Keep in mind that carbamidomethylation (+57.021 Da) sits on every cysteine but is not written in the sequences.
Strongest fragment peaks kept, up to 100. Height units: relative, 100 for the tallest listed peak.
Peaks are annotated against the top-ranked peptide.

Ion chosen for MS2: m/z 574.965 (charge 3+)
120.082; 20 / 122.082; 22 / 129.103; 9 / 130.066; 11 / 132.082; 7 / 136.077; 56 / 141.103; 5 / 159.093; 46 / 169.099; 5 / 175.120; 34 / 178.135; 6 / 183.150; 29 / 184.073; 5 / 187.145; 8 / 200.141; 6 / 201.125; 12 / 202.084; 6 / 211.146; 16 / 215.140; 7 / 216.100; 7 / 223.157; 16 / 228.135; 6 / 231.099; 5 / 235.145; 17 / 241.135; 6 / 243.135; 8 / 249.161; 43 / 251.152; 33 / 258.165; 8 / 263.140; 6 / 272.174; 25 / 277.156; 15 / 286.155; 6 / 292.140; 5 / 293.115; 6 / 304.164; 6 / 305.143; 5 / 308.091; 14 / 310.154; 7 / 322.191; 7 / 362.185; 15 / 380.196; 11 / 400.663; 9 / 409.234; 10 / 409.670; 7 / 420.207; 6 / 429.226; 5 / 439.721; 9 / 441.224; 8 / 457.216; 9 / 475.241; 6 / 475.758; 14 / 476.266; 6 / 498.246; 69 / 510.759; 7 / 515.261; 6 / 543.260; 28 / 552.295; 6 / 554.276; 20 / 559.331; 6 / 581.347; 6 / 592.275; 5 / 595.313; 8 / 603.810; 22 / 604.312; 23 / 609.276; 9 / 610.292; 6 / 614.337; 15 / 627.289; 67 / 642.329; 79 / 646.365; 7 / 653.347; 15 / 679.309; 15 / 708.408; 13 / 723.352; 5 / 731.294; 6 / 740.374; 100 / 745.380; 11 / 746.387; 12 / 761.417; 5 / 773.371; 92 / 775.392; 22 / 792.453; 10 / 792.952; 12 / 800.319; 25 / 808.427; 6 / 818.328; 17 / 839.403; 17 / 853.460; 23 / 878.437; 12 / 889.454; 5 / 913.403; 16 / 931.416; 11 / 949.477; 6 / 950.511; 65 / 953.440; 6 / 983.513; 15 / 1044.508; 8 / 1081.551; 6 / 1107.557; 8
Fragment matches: 175.120 [y1+ +R]; 304.164 [y2+ +E]; 441.224 [y3+ +H]; 498.246 [y4+ +G]; 627.289 [y5+ +E]; 740.374 [y6+ +I]; 853.460 [y7+ +I]; 950.511 [y8+ +P]; 475.758 [y8++]; 1081.551 [y9+ +M]; 251.152 [b2+ +HL]; 380.196 [b3+ +E]; 543.260 [b4+ +Y]; 642.329 [b5+ +V]; 773.371 [b6+ +M]; 983.513 [b8+ +PI]; 286.155 [y2-H2O+]; 609.276 [y5-H2O+]; 305.143 [y5-H2O++]; 723.352 [y6-NH3+]; 362.185 [b3-H2O+]; 604.312 [b10-H2O++]; 223.157 [a2+]; 614.337 [a5+]; 745.380 [a6+]; 183.150 [internal PI-CO]; 211.146 [internal PI]; 215.140 [internal LE-CO]; 235.145 [internal YV-CO]; 243.135 [internal LE]; 263.140 [internal YV]; 293.115 [internal EY]; 136.077 [immonium Y]
Best match: HLEYVMPIIEGHER
Probability correct: 99%
Mods: none
Molecular formula: C77H119N21O22S
Matched intensity: 55%
Bonds covered: 12 of 13
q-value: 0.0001

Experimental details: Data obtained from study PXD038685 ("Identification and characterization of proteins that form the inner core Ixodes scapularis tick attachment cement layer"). The study's record names Ixodes scapularis and Oryctolagus cuniculus. The sample: extract: urea protein extract, trypsin digest. The proteins were cleaved with trypsin. The mass spectrometer was Q Exactive HF.